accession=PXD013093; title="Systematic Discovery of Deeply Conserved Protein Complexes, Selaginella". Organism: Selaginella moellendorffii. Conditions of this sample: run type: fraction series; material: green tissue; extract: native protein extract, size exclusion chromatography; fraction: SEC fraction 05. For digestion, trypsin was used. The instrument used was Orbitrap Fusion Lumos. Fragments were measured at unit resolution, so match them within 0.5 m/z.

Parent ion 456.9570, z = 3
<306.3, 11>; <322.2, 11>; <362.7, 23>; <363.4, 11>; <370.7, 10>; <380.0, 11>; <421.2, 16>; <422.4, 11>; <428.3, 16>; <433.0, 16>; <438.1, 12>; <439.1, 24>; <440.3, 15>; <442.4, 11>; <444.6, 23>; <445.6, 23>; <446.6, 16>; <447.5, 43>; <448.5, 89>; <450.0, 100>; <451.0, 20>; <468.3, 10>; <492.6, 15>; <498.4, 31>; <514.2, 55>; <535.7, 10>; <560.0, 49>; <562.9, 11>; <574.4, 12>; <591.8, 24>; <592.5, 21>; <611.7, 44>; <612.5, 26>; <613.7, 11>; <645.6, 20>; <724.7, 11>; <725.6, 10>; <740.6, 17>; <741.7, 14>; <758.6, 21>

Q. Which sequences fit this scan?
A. KQQILLATQVVK (0.95)

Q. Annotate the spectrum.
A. 380.0 (y7^2+), 498.4 (b4), 574.4 (y5), 611.7 (b5), 645.6 (y6), 724.7 (b6), 758.6 (y7)

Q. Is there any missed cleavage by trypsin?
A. The number of missed sites is 1: after K1.

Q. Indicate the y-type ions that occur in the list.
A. y5, y6 and y7.

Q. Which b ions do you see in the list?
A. b4, b5 and b6.

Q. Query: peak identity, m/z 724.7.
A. m/z 724.7 is identified as b6, representing the first 6 residues (KQQILL), charge 1+.